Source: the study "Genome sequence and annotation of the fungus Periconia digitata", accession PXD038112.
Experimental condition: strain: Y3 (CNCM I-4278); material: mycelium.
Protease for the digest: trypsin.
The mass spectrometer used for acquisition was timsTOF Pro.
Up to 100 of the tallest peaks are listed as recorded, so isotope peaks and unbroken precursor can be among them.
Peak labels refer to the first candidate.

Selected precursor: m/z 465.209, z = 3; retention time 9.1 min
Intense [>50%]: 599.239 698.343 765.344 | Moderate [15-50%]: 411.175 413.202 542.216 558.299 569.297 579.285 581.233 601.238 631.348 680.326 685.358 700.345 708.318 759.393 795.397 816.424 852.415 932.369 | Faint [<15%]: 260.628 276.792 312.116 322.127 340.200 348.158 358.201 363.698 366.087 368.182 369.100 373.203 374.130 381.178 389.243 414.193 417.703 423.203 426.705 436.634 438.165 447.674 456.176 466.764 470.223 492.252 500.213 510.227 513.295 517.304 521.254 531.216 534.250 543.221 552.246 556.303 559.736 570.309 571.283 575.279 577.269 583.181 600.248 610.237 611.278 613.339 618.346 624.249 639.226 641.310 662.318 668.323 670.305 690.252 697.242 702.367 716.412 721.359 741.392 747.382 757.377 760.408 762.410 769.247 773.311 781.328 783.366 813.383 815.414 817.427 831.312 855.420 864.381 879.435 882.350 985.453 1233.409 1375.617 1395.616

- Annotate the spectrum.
  b3-H2O (322.13); b4 (411.18); y3 (413.20); y8-H2O^2 (417.70); y8^2 (426.71); b5 (542.22); b5 isotope (543.22); b11^2 (559.74); y5 (569.30); b6-H2O (581.23); b6 (599.24); b6 isotope (600.25); y6-H2O (680.33); y6 (698.34); y7 (795.40); y8 (852.42); b9 (882.35)

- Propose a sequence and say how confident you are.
  HAMAMGPEGVHEK
P(correct): 99%

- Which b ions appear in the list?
  b4, b5, b6, b9 and b11.

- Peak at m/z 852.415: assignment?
  The signal at m/z 852.415 is annotated y8: the last 8 residues (GPEGVHEK), charge 1+.